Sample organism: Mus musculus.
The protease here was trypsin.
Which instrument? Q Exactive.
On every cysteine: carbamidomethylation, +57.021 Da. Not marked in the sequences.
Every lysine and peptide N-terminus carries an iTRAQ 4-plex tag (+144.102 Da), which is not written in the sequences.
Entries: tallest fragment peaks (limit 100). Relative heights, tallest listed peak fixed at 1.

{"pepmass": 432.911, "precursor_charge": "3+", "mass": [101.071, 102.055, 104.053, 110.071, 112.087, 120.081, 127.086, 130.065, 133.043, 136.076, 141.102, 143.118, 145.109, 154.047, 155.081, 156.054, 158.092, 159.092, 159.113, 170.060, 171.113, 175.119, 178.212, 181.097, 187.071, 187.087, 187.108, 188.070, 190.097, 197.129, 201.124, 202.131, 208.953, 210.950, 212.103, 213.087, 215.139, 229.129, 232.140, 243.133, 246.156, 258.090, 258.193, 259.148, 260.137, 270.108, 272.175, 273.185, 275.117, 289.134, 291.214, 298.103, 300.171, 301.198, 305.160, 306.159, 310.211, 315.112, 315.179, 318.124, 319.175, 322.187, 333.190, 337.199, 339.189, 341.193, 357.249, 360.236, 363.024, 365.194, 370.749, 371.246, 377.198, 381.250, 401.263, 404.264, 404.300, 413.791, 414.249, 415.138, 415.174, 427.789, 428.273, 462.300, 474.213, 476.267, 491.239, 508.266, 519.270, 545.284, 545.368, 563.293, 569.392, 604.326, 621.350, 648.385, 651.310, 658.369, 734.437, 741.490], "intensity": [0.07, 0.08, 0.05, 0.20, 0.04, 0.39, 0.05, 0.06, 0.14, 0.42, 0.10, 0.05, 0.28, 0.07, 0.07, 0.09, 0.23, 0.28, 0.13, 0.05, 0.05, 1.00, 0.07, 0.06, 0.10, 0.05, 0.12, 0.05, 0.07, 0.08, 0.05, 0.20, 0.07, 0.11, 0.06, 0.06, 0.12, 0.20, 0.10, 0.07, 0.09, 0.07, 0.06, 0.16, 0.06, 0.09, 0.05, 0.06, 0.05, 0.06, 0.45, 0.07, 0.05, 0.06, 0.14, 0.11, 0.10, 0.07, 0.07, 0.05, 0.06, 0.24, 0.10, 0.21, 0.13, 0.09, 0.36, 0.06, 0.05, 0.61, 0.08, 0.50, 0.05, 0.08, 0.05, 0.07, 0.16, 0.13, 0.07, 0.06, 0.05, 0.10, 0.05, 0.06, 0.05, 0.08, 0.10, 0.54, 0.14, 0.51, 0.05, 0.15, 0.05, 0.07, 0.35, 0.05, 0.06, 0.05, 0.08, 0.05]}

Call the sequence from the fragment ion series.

The precursor at m/z 432.911, charge 3+, has a neutral mass of 1295.711 Da.

The y-ion series, read from the C-terminus, with a start of 19.018 (water plus a proton):
y1 175.119: +156.101 = R
y2 322.187: +147.068 = F
y3 508.266: +186.079 = W
y4 621.350: +113.084 = L/I
y5 734.437: +113.087 = L/I
The whole peptide (MH+) lies 562.28 above the last y ion, matching an unresolved gap

The b-ion series, read from the N-terminus, with a start of 1.007 (one proton):
b1 202.131: +201.124 = G with the terminal +144.10
b2 365.194: +163.063 = Y
b4 563.293: +198.099 = a gap (could be P + T, in either order)

What the steps support is GY{198.099}LLWFR; they leave the rest open. L stands for leucine or isoleucine, which have the same mass.

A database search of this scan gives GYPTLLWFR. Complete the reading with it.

The gap of 198.099 is PT, calculated 198.100.
Total: 1295.715 Da calculated, 1295.711 Da from the precursor.

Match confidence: 0.99
Annotated peaks:
y1 +R	175.119
y2 +F	322.187
y3 +W	508.266
y4 +L	621.350
y5 +L	734.437
b1 +G	202.131
b2 +Y	365.194
b4 +PT	563.293
y1-NH3	158.092
y2-NH3	305.160
y3-NH3	491.239
y4-NH3	604.326
b4-H2O	545.284
b5-H2O	658.369
a2	337.199
internal TL-H2O	197.129
internal TL	215.139
internal LW-CO	272.175
internal LW	300.171
imm R-NH3	112.087
imm F	120.081
imm Y	136.076
imm W	159.092
whole tag	145.109